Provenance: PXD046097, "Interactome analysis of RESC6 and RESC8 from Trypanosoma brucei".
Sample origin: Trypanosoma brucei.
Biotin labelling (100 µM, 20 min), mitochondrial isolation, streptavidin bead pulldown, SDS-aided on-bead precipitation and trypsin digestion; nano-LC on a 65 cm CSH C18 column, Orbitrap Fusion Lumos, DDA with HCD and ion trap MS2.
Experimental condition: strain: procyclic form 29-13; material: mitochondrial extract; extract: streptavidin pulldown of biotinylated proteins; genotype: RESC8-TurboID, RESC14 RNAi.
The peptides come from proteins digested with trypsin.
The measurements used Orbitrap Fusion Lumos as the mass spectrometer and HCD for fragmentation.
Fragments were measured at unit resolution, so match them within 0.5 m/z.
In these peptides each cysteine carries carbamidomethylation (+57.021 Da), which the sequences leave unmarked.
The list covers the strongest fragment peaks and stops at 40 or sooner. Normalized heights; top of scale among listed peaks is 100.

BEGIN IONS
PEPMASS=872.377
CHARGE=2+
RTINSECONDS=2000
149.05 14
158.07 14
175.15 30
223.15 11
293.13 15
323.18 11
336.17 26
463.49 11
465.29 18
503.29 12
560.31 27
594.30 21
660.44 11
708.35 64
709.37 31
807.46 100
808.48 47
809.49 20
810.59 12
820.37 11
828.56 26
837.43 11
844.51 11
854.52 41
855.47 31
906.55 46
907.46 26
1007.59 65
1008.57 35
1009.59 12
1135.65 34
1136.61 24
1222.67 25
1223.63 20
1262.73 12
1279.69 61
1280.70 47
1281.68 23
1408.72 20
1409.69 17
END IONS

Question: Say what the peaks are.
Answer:
807.46 → y6
1007.59 → y8
708.35 → y5
1279.69 → y11
808.48 → y6 M+1
1280.70 → y11 M+1
906.55 → y7
1008.57 → y8 M+1
1135.65 → y9
709.37 → y5 M+1
175.15 → y1
336.17 → b3
907.46 → y7 M+1
1222.67 → y10
1136.61 → y9 M+1
594.30 → y4
1408.72 → y12
1223.63 → y10 M+1
465.29 → b4
1409.69 → y12 M+1
1262.73 → y11-NH3
820.37 → b8-H2O

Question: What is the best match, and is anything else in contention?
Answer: DGYEGSQTVVNCCVR (confidence 99%)

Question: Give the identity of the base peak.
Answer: The ion y6 gives the peak at m/z 807.46; it corresponds to the last 6 residues (VNCCVR), charge 1+.